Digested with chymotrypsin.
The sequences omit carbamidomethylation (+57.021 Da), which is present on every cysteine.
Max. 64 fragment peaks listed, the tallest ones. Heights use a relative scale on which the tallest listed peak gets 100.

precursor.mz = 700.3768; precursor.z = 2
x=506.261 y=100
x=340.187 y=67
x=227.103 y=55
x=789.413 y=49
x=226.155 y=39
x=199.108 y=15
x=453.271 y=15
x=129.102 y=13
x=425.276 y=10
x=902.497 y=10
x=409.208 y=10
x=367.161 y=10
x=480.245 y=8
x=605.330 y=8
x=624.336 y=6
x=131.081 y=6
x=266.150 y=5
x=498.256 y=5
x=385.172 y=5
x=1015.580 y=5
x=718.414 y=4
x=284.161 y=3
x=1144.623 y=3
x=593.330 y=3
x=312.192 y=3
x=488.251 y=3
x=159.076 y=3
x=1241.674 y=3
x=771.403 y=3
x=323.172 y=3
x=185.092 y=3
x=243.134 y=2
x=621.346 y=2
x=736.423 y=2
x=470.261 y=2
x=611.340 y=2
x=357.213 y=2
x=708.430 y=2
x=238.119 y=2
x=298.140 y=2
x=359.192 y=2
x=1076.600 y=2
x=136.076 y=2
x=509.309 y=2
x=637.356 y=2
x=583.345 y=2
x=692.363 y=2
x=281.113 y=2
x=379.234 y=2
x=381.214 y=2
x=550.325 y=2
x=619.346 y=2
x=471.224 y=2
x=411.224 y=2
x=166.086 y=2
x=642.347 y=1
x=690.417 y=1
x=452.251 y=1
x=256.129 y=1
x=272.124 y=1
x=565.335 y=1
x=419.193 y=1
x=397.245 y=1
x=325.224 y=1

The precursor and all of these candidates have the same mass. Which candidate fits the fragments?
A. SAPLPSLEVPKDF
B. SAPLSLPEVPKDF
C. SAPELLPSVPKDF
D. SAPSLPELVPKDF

C: SAPELLPSVPKDF. Matched b and y ion counts: 10 for A, 10 for B, 17 for C and 11 for D.

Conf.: 99%
Fragment annotation: 131.081 a2, 159.076 b2, 166.086 y1, 185.092 internal PS, 199.108 internal PE-CO, 226.155 internal PK, 227.103 internal PE, 238.119 b3-H2O, 243.134 internal EL, 256.129 b3, 266.150 internal PSV-H2O, 281.113 y2, 284.161 internal PSV, 298.140 internal APE, 325.224 internal VPK, 340.187 internal PEL, 367.161 b4-H2O, 381.214 internal PSVP, 385.172 b4, 397.245 internal LPSV, 409.208 y3, 411.224 internal APEL, 453.271 internal PELL, 470.261 a5, 480.245 b5-H2O, 488.251 y4-H2O, 498.256 b5, 506.261 y4, 509.309 internal PSVPK, 550.325 internal PELLP, 583.345 a6, 593.330 b6-H2O, 605.330 y5, 611.340 b6, 621.346 y11(2+), 624.336 internal PSVPKD, 637.356 internal PELLPS, 692.363 y6, 771.403 y7-H2O, 789.413 y7, 902.497 y8, 1015.580 y9, 1144.623 y10, 1241.674 y11